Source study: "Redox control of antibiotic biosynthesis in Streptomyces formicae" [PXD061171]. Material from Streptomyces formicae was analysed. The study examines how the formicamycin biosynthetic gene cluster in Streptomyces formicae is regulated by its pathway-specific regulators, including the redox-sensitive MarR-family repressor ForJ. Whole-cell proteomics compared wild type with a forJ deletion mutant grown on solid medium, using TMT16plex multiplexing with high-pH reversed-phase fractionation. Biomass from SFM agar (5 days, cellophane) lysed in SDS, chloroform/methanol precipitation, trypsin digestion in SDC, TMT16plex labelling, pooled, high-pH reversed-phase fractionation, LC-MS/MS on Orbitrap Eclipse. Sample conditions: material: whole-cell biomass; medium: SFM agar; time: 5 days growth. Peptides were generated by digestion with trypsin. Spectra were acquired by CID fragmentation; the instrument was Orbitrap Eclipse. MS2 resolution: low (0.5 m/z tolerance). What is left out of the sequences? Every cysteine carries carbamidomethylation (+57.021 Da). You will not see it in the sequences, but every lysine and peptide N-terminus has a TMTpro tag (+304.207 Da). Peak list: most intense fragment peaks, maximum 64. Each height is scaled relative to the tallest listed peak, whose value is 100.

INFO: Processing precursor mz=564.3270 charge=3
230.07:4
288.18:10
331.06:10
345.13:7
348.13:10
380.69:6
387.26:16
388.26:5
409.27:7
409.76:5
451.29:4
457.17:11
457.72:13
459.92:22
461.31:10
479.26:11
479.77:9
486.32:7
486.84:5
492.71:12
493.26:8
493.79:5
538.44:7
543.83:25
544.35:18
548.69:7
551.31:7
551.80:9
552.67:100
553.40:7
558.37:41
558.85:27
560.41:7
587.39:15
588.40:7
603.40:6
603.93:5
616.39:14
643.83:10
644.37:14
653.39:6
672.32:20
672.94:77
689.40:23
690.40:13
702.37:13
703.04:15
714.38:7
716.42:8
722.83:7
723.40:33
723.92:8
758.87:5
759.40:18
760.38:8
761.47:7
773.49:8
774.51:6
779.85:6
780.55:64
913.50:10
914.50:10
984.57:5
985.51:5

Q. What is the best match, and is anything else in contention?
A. VGVEAGTGETVVLR
Posterior probability: 0.99

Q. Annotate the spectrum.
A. 288.18 [y2] | 387.26 [y3 or y7 2+] | 459.92 [b7 2+] | 461.31 [b2] | 479.26 [b8-H2O 2+] | 486.32 [y4] | 543.83 [b9-H2O 2+] | 552.67 [b9 2+] | 558.37 [parent-H2O 3+] | 560.41 [b3] | 587.39 [y5] | 588.40 [y5 iso1] | 603.40 [b10 2+] | 689.40 [b4] | 690.40 [b4 iso1] | 702.37 [b12 2+] | 716.42 [y6] | 759.40 [b13 2+] | 773.49 [y7] | 984.57 [y10-H2O]

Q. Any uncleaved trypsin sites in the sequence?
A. Zero.

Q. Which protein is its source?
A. OpcA, an allosteric effector of glucose-6-phosphate dehydrogenase, actinobacterial (KY5_1862, A0A291Q515), residues 87 to 100.

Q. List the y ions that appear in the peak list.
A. y2, y4, y5, y6 and y7.

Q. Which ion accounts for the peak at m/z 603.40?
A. m/z: 603.40 | Ion: b10 2+ | Description: the first 10 residues (VGVEAGTGET), charge 2+